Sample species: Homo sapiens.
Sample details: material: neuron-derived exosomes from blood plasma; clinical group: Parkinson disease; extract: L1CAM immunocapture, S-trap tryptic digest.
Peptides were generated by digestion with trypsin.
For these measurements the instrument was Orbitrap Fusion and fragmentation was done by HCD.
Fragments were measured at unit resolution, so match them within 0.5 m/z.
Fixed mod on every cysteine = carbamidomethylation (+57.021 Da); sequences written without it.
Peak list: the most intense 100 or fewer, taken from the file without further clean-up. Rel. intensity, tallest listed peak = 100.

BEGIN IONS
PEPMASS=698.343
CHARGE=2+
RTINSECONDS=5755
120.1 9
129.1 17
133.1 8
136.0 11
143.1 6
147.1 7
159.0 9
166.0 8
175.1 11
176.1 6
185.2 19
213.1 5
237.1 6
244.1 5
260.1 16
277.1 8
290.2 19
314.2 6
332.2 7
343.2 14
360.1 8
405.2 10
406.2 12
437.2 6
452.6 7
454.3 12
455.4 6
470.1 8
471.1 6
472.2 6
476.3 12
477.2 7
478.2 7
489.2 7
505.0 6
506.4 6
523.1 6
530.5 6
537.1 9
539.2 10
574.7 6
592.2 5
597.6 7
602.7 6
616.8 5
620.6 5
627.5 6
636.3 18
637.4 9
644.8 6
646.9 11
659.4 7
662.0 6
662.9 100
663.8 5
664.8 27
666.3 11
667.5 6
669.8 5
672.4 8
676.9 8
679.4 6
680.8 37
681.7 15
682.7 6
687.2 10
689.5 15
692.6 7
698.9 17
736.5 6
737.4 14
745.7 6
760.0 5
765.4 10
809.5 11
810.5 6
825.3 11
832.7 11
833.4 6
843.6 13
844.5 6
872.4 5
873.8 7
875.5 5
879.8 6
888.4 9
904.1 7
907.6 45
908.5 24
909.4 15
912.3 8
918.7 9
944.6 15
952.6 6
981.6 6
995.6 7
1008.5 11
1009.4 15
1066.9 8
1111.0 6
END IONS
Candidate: AGMQTPFLIM[+15.9949]DR (confidence 0.99)
Modified residues: oxidation on M10; Formula: C60H98N16O18S2; Cleavages seen: 8 of 11; Protein match: Coagulation factor V (F5, P12259); Residues: 1894-1905; Taxon: Homo sapiens; Observed mass: 1394.671 Da; Residues the ladder does not order: P6-I9
Assignments:
y1+	175.1
y2+	290.2
y3+	437.2
y7+	907.6
y7++	454.3
y8+	1008.5
y11++	662.9
b2+	129.1
b3+	260.1
b5+	489.2
b5-NH3+	472.2
a4+	360.1
precursor-H2O++	689.5
immonium F	120.1
y7+ 13C	908.5